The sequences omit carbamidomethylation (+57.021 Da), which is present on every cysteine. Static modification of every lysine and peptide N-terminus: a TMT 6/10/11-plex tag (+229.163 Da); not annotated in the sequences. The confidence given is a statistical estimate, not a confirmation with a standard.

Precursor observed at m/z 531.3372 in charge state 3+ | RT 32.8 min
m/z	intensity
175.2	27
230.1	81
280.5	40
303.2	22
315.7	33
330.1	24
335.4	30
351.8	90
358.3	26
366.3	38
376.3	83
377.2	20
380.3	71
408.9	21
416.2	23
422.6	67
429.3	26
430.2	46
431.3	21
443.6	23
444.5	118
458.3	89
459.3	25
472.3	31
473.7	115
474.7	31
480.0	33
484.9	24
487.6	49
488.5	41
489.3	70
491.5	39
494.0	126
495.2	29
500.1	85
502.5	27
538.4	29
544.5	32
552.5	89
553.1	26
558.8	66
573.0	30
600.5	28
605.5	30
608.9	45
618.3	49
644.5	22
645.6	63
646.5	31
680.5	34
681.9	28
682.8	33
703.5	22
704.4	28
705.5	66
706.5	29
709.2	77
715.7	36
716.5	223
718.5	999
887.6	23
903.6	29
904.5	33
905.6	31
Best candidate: KATQSEIK [confident]
Formula: C62[13C]12H129N14[15N]3O20
Error: -1.0 ppm
Intensity explained: 14%
Backbone bonds with an ion: 4 of 7
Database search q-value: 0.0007
Measured neutral mass: 1590.990 Da
Ion assignments:
444.5,b4^2+
552.5,b6^2+
376.3,y1
489.3,y2
705.5,y4
618.3,y3
706.5,y4 isotope
887.6,b4
377.2,y1 isotope

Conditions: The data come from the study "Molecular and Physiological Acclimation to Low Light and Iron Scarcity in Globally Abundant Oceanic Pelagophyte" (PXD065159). Source species: Pelagomonas calceolata. Peptides were generated by digestion with trypsin. Acquired on LTQ Orbitrap Velos with CID. Low-resolution MS/MS; allow 0.5 m/z on fragment masses.